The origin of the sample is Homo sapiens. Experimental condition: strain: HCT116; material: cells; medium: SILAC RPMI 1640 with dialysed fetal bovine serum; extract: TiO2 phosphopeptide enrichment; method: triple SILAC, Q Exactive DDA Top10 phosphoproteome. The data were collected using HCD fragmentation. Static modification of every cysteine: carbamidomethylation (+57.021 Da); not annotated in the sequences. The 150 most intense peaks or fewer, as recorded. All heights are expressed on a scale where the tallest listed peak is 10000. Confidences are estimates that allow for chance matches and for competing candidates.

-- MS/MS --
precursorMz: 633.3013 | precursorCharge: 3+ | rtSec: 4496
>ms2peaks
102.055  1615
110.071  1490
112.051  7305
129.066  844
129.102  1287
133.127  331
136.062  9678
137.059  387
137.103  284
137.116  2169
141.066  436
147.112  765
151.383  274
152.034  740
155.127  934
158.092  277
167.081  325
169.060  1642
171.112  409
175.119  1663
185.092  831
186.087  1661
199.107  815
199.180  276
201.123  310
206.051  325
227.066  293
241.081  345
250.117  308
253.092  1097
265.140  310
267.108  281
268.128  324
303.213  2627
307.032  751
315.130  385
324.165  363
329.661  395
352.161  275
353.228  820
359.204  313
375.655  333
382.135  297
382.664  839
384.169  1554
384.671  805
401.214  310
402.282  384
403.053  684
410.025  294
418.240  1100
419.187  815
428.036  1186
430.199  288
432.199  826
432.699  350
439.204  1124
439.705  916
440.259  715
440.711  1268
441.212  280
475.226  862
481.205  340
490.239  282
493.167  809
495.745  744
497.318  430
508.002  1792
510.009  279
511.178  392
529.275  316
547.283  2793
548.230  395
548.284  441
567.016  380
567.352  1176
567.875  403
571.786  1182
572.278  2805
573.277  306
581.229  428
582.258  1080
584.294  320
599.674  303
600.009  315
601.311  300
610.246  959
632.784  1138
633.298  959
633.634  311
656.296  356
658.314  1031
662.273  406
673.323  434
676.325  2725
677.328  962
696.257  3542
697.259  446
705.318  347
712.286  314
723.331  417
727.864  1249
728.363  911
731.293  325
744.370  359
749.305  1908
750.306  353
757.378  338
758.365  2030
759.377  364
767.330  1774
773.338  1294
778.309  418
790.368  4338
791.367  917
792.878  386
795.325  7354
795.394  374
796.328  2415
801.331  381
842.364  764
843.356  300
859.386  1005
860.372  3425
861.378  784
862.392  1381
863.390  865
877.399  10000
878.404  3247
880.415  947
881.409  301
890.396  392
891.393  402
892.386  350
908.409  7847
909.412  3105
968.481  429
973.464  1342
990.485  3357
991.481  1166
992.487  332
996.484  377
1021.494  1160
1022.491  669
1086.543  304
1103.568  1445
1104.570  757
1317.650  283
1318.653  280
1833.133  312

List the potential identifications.
  GQEEHDVLLSNEEDRK | very high, 99%

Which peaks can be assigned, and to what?
877.399 y_7, 908.409 b_8, 795.325 b_7, 790.368 y_6, 696.257 b_6, 860.372 y_7-NH3, 990.485 y_8, 878.404 y_7 M+1, 909.412 b_8 M+1, 547.283 y_4, 676.325 y_5, 303.213 y_2, 796.328 b_7 M+1, 767.330 a_7, 186.087 b_2, 169.060 b_2-NH3, 102.055 Imm-E, 110.071 Imm-H, 1103.568 y_9, 973.464 y_8-NH3, 773.338 y_6-NH3, 129.102 y_1-H2O, 727.864 y_12^2, 991.481 y_8 M+1, 1021.494 b_9, 439.204 y_7^2, 418.240 y_3, 253.092 int. HD, 658.314 y_5-H2O, 859.386 y_7-H2O, 677.328 y_5 M+1, 633.298 precursor^3, 880.415 a_8, 791.367 y_6 M+1, 439.705 y_7^2 M+1, 728.363 y_12^2 M+1, 861.378 y_7-NH3 M+1, 147.112 y_1, 1104.570 y_9 M+1, 495.745 y_8^2, 1022.491 b_9 M+1, 697.259 b_6 M+1, 548.284 y_4 M+1, 581.229 b_5, 891.393 b_8-H2O M+1, 329.661 y_5-H2O^2, 890.396 b_8-H2O, 511.178 int. EEHD, 315.130 b_3, 481.205 int. EHDV, 992.487 y_8 M+2, 529.275 y_4-H2O, 633.634 precursor^3 M+1, 401.214 y_3-NH3, 201.123 int. LS, 265.140 y_4-H2O^2, 1086.543 y_9-NH3, 382.135 int. EHD, 430.199 y_7-H2O^2, 267.108 int. EH, 158.092 a_2, 352.161 int. HDV

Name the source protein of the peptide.
Testin (TES, Q9UGI8), residues 47 to 62.

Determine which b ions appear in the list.
b2, b3, b5, b6, b7, b8 and b9.